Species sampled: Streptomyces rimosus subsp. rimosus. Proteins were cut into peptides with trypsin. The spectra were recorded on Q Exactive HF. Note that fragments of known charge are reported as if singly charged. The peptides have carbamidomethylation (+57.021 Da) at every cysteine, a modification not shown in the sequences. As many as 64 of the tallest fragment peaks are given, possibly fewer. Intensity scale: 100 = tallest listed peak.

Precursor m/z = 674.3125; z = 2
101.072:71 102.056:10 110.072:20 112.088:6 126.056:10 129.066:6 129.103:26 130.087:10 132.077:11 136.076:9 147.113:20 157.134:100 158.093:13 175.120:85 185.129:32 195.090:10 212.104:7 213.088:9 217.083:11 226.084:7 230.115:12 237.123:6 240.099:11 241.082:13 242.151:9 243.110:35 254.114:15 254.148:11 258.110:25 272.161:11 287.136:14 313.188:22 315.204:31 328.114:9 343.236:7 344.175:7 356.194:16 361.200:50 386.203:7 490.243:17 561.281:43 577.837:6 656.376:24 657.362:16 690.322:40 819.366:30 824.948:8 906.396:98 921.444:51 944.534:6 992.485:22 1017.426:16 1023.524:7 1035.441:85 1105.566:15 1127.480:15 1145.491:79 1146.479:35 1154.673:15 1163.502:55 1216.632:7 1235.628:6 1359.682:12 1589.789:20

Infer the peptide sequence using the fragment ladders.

For the precursor at m/z 674.3125 in charge state 2+, the neutral mass is 1346.610 Da.

y ladder from the C-terminus, baseline water + proton = 19.018:
y1 175.120: +156.102 = R
y2 361.200: +186.080 = W
y3 490.243: +129.043 = E
y4 561.281: +71.038 = A
y5 690.322: +129.041 = E
y6 819.366: +129.044 = E
y7 906.396: +87.030 = S
y8 1035.441: +129.045 = E
y9 1163.502: +128.061 = Q
Step from the final y ion to the whole peptide (MH+): 184.12 = a mass that would fit A + L/I

b series read N-terminus first; origin at a proton (1.007):
b2 185.129: +184.122 = a mass that would fit A + L/I
b3 313.188: +128.059 = Q

The steps fix [184.122]QESEEAEWR, where a mass stands for residues that they leave open.

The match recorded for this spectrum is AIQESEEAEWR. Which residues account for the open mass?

184.122 Da is AI, whose residues add up to 184.121.
The whole peptide comes to 1346.610 Da, against 1346.610 measured.

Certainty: secure
Peaks accounted for: imm. Q = 101.07, imm. E = 102.06, imm. R-NH3 = 112.09, a2+ = 157.13, y1-NH3+ = 158.09, y1+ = 175.12, b2+ = 185.13, int ES = 217.08, int QE-CO = 230.12, int QE-H2O = 240.10, int IQ = 242.15, int QE = 258.11, b3+ = 313.19, y2-NH3+ = 344.18, y2+ = 361.20, y3+ = 490.24, y4+ = 561.28, y5+ = 690.32, y6+ = 819.37, y7+ = 906.40, y8-H2O+ = 1017.43, y8+ = 1035.44, y9-H2O+ = 1145.49, y9-NH3+ = 1146.48, y9+ = 1163.50